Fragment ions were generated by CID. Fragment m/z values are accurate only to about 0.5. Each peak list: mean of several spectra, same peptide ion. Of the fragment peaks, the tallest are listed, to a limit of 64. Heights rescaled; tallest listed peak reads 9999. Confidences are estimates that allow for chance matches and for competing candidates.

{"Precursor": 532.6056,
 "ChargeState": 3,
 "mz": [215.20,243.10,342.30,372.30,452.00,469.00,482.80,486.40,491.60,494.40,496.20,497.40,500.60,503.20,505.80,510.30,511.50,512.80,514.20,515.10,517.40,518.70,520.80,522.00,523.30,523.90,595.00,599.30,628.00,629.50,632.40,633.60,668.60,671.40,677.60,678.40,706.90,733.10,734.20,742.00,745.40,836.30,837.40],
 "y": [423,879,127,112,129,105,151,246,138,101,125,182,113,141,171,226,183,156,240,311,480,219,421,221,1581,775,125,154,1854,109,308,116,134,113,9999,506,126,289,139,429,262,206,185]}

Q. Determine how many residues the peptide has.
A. Peptide length = 14 residues.

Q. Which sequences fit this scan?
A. LEVGESHVLDVQDR - confident

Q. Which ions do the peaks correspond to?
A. a2 215.20 | b2 243.10 | b5-H2O 510.30 | y4 517.40 | y11^2 628.00 | y5 632.40 | y5 M+1 633.60 | y12^2 677.60 | y13-H2O^2 733.10 | y13^2 742.00 | y6 745.40

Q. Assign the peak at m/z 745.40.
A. m/z 745.40, ion y6, the last 6 residues (LDVQDR), charge 1+.